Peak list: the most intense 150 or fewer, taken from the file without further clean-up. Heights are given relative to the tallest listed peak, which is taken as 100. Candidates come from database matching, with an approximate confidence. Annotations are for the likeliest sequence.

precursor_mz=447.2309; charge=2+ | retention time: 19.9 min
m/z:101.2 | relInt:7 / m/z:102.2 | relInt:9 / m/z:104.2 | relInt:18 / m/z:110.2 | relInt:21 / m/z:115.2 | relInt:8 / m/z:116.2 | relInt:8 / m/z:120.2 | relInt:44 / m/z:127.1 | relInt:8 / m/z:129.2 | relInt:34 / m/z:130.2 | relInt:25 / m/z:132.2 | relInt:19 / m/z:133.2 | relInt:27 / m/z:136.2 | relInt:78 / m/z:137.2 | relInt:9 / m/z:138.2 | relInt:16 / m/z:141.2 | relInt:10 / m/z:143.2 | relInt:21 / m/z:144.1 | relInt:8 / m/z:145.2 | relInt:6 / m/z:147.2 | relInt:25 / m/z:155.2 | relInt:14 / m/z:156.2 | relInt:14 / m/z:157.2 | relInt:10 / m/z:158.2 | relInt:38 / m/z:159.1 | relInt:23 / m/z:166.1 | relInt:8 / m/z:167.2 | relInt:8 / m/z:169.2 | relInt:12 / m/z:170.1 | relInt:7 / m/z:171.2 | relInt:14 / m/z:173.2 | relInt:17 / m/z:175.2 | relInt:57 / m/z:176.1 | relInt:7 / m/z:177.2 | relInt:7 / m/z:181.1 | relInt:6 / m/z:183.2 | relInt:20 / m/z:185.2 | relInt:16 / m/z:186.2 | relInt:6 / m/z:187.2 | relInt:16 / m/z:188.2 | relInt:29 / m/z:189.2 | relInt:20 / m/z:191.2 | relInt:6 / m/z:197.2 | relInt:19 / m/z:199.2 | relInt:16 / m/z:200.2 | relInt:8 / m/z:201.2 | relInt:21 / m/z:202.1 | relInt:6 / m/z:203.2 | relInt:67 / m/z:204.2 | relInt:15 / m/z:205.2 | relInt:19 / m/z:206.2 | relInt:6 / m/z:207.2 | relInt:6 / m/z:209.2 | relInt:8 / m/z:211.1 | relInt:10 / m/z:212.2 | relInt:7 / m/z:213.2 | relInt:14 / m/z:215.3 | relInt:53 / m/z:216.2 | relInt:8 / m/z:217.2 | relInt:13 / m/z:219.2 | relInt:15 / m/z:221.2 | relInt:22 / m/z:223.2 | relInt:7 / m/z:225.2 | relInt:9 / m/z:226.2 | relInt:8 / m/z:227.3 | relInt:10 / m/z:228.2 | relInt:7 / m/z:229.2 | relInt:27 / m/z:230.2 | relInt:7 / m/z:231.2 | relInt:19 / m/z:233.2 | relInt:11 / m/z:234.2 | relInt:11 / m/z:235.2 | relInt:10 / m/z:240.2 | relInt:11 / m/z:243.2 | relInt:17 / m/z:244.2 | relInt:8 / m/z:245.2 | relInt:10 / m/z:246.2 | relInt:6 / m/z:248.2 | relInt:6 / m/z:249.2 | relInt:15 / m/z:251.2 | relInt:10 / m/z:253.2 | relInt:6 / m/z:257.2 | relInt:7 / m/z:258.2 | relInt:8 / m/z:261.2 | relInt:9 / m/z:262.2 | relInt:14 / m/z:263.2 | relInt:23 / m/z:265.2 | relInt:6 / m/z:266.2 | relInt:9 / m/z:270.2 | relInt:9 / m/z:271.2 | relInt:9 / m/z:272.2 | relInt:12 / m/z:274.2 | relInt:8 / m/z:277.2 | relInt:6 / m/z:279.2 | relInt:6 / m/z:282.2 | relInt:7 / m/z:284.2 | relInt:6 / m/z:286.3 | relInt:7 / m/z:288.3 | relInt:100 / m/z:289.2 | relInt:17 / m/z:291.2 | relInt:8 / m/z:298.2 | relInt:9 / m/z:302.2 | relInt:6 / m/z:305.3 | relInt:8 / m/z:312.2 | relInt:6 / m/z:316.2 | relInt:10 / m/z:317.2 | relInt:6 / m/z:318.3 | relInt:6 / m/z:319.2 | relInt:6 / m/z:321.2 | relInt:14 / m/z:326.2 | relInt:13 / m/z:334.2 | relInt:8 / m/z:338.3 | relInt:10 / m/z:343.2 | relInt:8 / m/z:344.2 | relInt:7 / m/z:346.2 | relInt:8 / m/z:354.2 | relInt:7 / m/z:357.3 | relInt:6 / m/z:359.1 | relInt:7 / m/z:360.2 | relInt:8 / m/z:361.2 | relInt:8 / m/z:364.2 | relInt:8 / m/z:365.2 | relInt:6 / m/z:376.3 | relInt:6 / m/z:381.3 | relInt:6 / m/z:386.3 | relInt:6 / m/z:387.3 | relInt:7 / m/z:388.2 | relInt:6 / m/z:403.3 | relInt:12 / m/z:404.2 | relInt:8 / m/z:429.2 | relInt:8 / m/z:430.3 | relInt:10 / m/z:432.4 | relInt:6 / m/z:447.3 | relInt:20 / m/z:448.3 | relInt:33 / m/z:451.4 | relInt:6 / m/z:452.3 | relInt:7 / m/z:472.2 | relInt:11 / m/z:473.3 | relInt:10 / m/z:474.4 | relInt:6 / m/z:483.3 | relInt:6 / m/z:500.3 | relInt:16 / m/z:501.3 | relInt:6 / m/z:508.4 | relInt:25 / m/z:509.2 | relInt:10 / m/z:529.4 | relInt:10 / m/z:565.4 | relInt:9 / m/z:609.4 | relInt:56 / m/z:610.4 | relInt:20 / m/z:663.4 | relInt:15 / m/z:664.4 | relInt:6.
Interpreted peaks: imm. Y 136.2; y1 175.2; a2 203.2; b2-H2O 213.2; b2 231.2; y2 288.3; y3 403.3; y4 500.3; y4 13C 501.3; y5 663.4; y5 13C 664.4
Candidate peptides:
1. MVYPDIR 98%
Monoisotopic mass: 892.4477 Da
Share of listed intensity explained: 19%
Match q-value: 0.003
From protein: Proteasomal ubiquitin receptor ADRM1 homolog (413299, A0A7M7TFG4)
Location: 33-39

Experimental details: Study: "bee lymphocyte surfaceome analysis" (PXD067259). Sample origin: Apis mellifera. Conditions of this sample: material: hemocytes; extract: cell-surface tryptic shaving peptides. Enzyme: trypsin. Instrument = Orbitrap Exploris 240; fragmentation = HCD. MS2 resolution: low (0.5 m/z tolerance).